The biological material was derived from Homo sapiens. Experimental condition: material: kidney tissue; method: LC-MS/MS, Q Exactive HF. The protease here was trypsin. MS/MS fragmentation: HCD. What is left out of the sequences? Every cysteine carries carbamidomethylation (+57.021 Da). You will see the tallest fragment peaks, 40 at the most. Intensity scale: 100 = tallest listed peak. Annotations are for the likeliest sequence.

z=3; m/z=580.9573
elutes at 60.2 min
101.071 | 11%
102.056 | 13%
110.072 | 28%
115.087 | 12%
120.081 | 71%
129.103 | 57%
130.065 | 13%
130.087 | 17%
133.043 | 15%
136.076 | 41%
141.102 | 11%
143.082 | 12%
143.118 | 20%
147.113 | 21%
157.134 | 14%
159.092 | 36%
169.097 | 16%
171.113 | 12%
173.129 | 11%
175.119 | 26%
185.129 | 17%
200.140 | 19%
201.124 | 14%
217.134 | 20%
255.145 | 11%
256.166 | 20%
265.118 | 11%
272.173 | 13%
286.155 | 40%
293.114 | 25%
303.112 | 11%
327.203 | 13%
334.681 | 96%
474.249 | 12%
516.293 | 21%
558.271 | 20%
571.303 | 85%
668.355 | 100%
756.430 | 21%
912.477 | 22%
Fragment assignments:
175.119: y1 +R
272.173: y2 +P
474.249: y4 +AM
571.303: y5 +P
286.155: y5^2+
668.355: y6 +P
334.681: y6^2+
912.477: y8 +PF
143.082: b2 +AA
256.166: b3 +L
327.203: b4 +A
558.271: b6 +AC
255.145: y2-NH3
115.087: a2
141.102: PA-CO internal
157.134: AL-CO internal
169.097: PA internal
185.129: AL internal
303.112: AAC internal
120.081: imm. F
133.043: imm. C(cam)
Peptide: AALAACPSSPFPPAMPR [near certain]
Chemical formula: C77H121N21O21S2 | Cleavages seen: 10 of 16 | Protein: GH3 domain-containing protein (GHDC, Q8N2G8) | Residues: 497-513 | Organism: Homo sapiens | Observed mass: 1739.850 Da | Residues the ladder does not order: A5-C6, P7-S9, P10-F11, A14-M15